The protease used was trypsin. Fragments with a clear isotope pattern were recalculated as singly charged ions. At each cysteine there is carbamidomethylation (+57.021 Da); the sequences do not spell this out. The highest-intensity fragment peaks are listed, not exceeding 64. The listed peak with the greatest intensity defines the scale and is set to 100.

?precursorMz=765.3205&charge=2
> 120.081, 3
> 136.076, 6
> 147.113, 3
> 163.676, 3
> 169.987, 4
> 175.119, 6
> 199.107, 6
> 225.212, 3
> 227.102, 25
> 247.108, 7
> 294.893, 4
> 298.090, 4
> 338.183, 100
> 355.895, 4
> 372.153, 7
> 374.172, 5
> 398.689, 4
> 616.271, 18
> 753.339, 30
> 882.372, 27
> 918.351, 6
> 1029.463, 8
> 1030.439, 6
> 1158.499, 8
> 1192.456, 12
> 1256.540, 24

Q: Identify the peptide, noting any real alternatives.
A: (-17.03)-QYPEFEHYDYR (99%)

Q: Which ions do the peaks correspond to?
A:
175.119 → y1 +R
338.183 → y2 +Y
616.271 → y4 +YD
753.339 → y5 +H
882.372 → y6 +E
1029.463 → y7 +F
1158.499 → y8 +E
372.153 → b3 +(-17.03)-QYP
1192.456 → b9
247.108 → a2
199.107 → internal PE-CO
227.102 → internal PE
374.172 → internal PEF
120.081 → immonium F
136.076 → immonium Y

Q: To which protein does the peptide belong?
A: rRNA adenine N(6)-methyltransferase (LOC113497794, A0A7E5VYC4, Trichoplusia ni), residues 315 to 325.

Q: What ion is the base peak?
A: The peak at m/z 338.183 is the ion y2, which here means the last 2 residues (YR), charge 1+.